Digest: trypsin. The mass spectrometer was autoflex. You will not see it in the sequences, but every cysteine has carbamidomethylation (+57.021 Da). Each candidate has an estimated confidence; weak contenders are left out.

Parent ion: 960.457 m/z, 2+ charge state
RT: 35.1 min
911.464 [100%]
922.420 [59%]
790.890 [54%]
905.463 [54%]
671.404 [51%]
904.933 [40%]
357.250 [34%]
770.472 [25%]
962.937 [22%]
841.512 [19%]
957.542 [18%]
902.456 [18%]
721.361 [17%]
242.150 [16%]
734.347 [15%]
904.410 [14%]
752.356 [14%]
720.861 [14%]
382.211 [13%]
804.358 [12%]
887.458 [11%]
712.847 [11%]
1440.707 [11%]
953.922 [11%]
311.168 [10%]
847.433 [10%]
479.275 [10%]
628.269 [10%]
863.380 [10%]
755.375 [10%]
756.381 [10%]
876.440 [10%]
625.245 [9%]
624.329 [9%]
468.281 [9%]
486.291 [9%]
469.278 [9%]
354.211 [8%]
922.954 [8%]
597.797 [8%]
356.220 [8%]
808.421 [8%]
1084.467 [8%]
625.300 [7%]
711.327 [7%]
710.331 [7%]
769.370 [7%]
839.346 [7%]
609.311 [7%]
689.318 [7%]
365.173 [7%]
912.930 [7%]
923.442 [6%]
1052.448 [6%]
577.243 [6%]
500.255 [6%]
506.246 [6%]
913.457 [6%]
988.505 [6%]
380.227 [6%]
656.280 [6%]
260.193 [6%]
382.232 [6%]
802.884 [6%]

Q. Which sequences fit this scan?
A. AGLAS(+79.97)PEEEDAVGKEPLK [secure]

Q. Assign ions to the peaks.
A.
260.193 → y2
357.250 → y3
486.291 → y4
671.404 → y6
770.472 → y7
841.512 → y8
1440.707 → y13
720.861 → y13++
804.358 → y14++
242.150 → b3
577.243 → b6
468.281 → y4-H2O
755.375 → y14-H3PO4++
790.890 → y15-H3PO4++
847.433 → y16-H3PO4++
382.211 → b5-H3PO4
1052.448 → b11-H3PO4
911.464 → precursor-H3PO4++
721.361 → y13++ isotope